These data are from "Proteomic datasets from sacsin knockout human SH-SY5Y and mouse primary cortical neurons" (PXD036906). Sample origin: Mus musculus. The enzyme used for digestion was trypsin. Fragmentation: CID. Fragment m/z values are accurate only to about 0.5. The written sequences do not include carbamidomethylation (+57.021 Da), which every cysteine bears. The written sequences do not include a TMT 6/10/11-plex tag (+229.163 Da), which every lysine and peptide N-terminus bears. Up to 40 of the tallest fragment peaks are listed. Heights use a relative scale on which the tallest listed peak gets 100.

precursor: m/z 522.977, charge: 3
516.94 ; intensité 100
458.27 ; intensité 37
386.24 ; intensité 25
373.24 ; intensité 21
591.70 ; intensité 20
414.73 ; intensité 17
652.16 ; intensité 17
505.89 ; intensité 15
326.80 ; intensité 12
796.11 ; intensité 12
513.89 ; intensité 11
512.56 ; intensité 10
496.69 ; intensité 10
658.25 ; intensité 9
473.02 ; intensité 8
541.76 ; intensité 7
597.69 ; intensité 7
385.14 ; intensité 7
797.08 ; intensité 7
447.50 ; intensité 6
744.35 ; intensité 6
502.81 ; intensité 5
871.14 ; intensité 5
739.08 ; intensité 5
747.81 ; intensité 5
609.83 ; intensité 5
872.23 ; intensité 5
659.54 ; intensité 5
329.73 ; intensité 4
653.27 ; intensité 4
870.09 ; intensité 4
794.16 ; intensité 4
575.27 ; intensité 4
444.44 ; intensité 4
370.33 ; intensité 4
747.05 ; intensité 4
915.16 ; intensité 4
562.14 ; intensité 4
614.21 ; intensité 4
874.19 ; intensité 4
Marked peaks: y_3 +PLR at 385.14, y_6 +PGL at 652.16, y_6(2+) at 326.80, y_8 +GS at 796.11, b_6 at 658.25, b_7(2+) +L at 386.24, b_8(2+) +G at 414.73, b_9 +S at 915.16, b_9(2+) at 458.27, b_12(2+) +PGL at 591.70, prec-18(3+) at 516.94, y_6 iso1 at 653.27, y_8 iso1 at 797.08
Matches:
  SAAAGALGSPGLPLR | 90%
Share of listed intensity explained: 61% | Backbone bonds with an ion: 5 of 14 | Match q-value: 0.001 | From protein: Liprin-alpha-3 (Ppfia3, P60469) | Organism: Mus musculus | Precursor neutral mass: 1565.909 Da